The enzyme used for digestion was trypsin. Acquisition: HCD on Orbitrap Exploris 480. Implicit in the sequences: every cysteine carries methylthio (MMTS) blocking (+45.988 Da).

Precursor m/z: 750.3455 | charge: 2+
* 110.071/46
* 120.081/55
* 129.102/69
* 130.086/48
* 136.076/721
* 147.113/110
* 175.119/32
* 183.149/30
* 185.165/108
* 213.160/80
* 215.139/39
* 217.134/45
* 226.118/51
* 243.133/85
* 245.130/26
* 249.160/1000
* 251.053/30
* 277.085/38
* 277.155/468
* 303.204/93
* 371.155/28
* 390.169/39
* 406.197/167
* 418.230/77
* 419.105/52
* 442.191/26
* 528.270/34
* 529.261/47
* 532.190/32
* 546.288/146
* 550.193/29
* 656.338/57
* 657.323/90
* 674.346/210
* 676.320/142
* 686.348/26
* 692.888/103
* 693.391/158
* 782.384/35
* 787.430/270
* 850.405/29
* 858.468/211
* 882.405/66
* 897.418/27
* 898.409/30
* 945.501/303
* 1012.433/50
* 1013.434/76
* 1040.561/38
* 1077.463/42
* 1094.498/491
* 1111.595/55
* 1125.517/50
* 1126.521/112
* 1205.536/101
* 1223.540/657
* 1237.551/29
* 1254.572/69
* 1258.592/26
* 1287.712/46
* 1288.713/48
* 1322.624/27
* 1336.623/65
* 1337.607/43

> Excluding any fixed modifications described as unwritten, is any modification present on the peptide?
No.

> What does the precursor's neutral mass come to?
Multiplying (m/z − 1.00728) by 2 gives a neutral mass of 1498.676 Da.

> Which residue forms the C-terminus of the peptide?
Lysine [K].

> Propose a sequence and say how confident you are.
YLECSALQQDGVK, probability 99%

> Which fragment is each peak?
129.102 [y(1)-H2O] | 130.086 [y(1)-NH3] | 136.076 [Imm-Y] | 147.113 [y(1)] | 215.139 [internal LE-CO] | 243.133 [internal LE] | 249.160 [a(2)] | 277.155 [b(2)] | 303.204 [y(3)] | 406.197 [b(3)] | 418.230 [y(4)] | 529.261 [y(5)-NH3] | 546.288 [y(5)] | 656.338 [y(6)-H2O] | 657.323 [y(6)-NH3] | 674.346 [y(6)] | 787.430 [y(7)] | 858.468 [y(8)] | 945.501 [y(9)] | 1077.463 [y(10)-NH3] | 1094.498 [y(10)] | 1205.536 [y(11)-H2O] | 1223.540 [y(11)] | 1336.623 [y(12)]

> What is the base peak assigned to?
The signal at m/z 249.160 is annotated a(2): the first 2 residues (YL), charge 1+, minus CO.

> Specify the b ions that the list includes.
b2 and b3.

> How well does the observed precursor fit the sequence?
Theory gives m/z 750.3471; the error is then -2.1 ppm.